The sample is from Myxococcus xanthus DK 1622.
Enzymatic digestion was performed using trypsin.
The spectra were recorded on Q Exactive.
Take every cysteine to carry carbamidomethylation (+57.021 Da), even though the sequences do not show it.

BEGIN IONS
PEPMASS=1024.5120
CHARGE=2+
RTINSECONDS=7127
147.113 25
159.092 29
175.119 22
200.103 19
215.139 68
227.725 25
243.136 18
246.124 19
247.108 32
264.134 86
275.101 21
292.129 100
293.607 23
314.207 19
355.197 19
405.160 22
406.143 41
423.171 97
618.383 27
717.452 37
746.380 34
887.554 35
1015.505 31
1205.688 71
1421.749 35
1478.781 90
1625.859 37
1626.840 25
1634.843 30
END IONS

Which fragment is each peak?
147.113: y1 +K, 618.383: y6, 717.452: y7 +V, 887.554: y9 +GI, 1205.688: y12 +GNF, 1478.781: y15 +GSE, 1625.859: y16 +F, 292.129: b2 +QY, 423.171: b3 +M, 275.101: b2-NH3, 405.160: b3-H2O, 406.143: b3-NH3, 264.134: a2, 1015.505: p-H2O^2, 314.207: internal IVT

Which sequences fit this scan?
QYMFGSEGNFGIVTTAVVK
Confidence: near certain

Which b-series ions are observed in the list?
b2 and b3.

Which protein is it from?
Oxidase, FAD binding (MXAN_1676, Q1DBP5), residues 321 to 339.

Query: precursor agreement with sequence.
m/z (calc) = 1024.5115; error = +0.5 ppm.